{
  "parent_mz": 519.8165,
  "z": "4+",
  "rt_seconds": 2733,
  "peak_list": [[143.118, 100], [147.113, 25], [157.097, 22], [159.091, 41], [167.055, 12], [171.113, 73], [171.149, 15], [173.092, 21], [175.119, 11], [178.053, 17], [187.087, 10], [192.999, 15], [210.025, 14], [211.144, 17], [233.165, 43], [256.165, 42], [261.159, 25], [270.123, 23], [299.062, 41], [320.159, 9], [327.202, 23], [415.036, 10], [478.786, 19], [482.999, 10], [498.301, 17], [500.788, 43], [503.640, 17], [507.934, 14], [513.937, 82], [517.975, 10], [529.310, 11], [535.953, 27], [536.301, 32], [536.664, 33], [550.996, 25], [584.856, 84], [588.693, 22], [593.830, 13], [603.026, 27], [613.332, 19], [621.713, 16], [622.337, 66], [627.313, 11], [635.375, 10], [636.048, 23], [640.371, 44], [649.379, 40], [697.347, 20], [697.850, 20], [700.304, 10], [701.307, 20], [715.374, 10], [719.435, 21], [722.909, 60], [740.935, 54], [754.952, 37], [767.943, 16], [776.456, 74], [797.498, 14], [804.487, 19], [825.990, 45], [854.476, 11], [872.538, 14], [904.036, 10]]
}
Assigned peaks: y1 175.12 | y7 797.50 | y14++ 740.94 | y15++ 776.46 | y15+++ 517.98 | y16++ 825.99 | y16+++ 551.00 | y18++ 904.04 | y18+++ 603.03 | y19+++ 636.05 | b2 171.11 | b4 327.20 | b14++ 640.37 | y15-NH3++ 767.94 | a2 143.12 | internal VVG 256.17
Assignment: AVVGVVAGGGRIDKPILK[+43.0058]AGR (35%)
Measured neutral mass: 2075.237 Da

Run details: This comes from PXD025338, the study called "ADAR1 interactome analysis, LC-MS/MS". Species sampled: Homo sapiens. Sample conditions: strain: HEK-293T; material: cells. The digesting enzyme was trypsin. Mass spectrometer Q Exactive, fragmentation HCD.